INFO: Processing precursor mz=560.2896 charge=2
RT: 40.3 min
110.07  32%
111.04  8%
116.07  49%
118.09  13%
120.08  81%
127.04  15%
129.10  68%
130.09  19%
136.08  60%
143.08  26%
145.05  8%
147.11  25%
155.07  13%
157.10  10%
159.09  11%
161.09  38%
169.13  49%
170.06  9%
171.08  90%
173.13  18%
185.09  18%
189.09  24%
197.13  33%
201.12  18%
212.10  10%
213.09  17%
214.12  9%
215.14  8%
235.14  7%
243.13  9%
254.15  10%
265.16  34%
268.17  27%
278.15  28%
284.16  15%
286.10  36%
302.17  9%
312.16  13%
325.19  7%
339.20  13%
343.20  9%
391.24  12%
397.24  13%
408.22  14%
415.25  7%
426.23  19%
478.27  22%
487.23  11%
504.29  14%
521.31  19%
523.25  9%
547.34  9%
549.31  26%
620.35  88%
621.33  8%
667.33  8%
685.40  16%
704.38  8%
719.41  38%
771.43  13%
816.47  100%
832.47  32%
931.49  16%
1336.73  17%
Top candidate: STDPVAASIMK
Reliability: confident, 99%
Calculated mass: 1118.5642 Da
Mass error: +0.4 ppm
Matched intensity: 47%
Cleavages seen: 9 of 10
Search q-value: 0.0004
Protein match: UBX domain-containing protein 6 (UBXN6, Q9BZV1)
Species: Homo sapiens
Order taken from the database: S1-T2
Peak annotations:
110.07  32% [unknown]
111.04  8% [unknown]
116.07  49% [unknown]
118.09  13% [unknown]
120.08  81% [unknown]
127.04  15% [unknown]
129.10  68% [y1-H2O]
130.09  19% [y1-NH3]
136.08  60% [unknown]
143.08  26% [unknown]
145.05  8% [unknown]
147.11  25% [y1]
155.07  13% [unknown]
157.10  10% [unknown]
159.09  11% [unknown]
161.09  38% [a2]
169.13  49% [unknown]
170.06  9% [unknown]
171.08  90% [b2-H2O]
173.13  18% [unknown]
185.09  18% [unknown]
189.09  24% [b2]
197.13  33% [unknown]
201.12  18% [unknown]
212.10  10% [unknown]
213.09  17% [unknown]
214.12  9% [unknown]
215.14  8% [unknown]
235.14  7% [unknown]
243.13  9% [unknown]
254.15  10% [unknown]
265.16  34% [unknown]
268.17  27% [int. PVA]
278.15  28% [y2]
284.16  15% [unknown]
286.10  36% [b3-H2O]
302.17  9% [unknown]
312.16  13% [int. DPV]
325.19  7% [unknown]
339.20  13% [int. PVAA]
343.20  9% [int. AASI]
391.24  12% [y3]
397.24  13% [unknown]
408.22  14% [unknown]
415.25  7% [unknown]
426.23  19% [int. PVAAS]
478.27  22% [y4]
487.23  11% [unknown]
504.29  14% [unknown]
521.31  19% [unknown]
523.25  9% [unknown]
547.34  9% [unknown]
549.31  26% [y5]
620.35  88% [y6]
621.33  8% [unknown]
667.33  8% [unknown]
685.40  16% [unknown]
704.38  8% [unknown]
719.41  38% [y7]
771.43  13% [unknown]
816.47  100% [y8]
832.47  32% [unknown]
931.49  16% [y9]
1336.73  17% [unknown]

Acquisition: Organism of origin: Homo sapiens. The sample: material: lung tumor tissue; clinical group: non-small cell lung carcinoma; extract: MHC class I immunoprecipitation (W6/32), eluted peptides. Protease: none. Tandem mass spectra were obtained on orbitrap.